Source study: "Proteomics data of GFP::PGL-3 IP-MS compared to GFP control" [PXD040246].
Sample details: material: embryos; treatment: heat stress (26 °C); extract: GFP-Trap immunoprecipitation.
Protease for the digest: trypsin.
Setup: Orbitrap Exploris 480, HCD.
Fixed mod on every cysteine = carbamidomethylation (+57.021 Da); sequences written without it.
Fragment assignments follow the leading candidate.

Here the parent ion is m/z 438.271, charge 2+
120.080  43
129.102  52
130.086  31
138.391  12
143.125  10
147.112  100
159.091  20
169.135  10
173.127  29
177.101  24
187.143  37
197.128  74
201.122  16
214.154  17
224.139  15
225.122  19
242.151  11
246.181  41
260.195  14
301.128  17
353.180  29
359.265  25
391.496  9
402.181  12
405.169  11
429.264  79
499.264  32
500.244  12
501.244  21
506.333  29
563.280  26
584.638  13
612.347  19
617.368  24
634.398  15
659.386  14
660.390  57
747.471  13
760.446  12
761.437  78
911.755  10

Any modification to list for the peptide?
None.

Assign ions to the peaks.
147.112	y1 +K
246.181	y2 +V
359.265	y3 +L
506.333	y4 +F
634.398	y5 +Q
747.471	y6 +L
242.151	b2 +QL
129.102	y1-H2O
130.086	y1-NH3
617.368	y5-NH3
224.139	b2-H2O
225.122	b2-NH3
353.180	b3-NH3
499.264	b4-H2O
500.244	b4-NH3
612.347	b5-H2O
214.154	a2
429.264	parent-H2O²⁺
120.080	imm F

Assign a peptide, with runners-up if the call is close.
- QLQFLVK, probability 99%

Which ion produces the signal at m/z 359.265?
The peak at m/z 359.265 is the ion y3, which here means the last 3 residues (LVK), charge 1+.